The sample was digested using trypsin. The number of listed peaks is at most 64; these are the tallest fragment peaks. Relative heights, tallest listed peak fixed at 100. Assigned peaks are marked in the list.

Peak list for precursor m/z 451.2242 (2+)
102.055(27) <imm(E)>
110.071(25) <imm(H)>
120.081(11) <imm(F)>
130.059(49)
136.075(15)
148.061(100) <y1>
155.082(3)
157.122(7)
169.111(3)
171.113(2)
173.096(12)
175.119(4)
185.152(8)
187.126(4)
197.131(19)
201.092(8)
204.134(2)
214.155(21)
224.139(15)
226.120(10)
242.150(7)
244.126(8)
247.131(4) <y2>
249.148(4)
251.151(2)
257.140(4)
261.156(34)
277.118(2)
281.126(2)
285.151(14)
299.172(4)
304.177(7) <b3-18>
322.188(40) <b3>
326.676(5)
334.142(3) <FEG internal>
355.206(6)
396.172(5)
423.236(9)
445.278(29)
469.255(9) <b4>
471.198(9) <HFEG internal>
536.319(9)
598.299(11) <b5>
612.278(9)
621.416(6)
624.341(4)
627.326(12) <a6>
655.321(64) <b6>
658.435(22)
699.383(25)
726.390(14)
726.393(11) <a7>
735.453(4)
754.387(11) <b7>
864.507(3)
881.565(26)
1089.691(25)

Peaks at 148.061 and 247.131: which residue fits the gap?
With a residue mass of 99.068, valine (V) matches the gap of 99.070.

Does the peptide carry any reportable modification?
No modification to report.

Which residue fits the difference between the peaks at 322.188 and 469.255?
Measured gap 147.067 versus residue mass 147.068: a match to phenylalanine (F).

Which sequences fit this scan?
ALHFEGVE
Conf.: 0.95

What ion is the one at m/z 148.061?
What appears at m/z 148.061 is y1, namely the last residue (E), charge 1+.

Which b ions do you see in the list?
b3, b4, b5, b6 and b7.

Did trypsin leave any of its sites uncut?
No site was missed.